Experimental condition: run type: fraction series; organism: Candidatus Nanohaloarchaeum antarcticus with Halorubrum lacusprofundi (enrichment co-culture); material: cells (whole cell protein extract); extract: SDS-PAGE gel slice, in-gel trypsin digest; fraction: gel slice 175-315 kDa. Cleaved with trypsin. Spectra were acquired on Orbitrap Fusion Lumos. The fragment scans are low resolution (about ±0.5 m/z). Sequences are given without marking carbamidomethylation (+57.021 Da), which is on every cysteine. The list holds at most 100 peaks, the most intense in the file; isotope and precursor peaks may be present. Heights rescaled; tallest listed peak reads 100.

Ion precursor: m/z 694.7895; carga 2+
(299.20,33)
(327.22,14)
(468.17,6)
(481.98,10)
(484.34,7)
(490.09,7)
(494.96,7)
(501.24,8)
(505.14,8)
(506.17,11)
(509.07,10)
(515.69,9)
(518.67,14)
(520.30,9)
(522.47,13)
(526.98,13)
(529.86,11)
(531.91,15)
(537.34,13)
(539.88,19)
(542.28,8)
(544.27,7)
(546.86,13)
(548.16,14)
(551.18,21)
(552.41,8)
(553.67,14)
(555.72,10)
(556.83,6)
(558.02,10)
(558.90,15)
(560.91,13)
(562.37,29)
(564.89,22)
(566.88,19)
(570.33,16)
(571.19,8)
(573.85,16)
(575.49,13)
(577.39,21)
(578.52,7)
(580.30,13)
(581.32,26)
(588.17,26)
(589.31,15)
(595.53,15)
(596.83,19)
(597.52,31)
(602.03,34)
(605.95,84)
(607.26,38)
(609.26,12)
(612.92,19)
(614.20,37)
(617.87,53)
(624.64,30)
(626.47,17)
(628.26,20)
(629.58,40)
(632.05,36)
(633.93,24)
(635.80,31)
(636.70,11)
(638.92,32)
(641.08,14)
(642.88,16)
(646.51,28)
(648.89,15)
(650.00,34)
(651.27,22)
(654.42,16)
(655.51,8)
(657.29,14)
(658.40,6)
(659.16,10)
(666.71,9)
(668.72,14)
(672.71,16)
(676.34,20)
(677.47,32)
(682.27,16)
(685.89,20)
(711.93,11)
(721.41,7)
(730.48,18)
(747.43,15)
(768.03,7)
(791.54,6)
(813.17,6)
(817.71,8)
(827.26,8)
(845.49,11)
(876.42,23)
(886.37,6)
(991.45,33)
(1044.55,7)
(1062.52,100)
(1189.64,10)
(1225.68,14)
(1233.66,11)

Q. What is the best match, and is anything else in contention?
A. YYADEDNQNTR
Match confidence: secure
Other possibilities: nothing close

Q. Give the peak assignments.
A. 299.20 a2, 327.22 b2, 501.24 y4-NH3, 531.91 y9^2+, 632.05 y5, 685.89 prec-H2O^2+, 747.43 y6, 876.42 y7, 991.45 y8, 1044.55 y9-H2O, 1062.52 y9, 1225.68 y10

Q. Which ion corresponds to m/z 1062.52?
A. The peak at m/z 1062.52 comes from y9, that is, the last 9 residues (ADEDNQNTR), charge 1+.

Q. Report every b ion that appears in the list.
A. b2.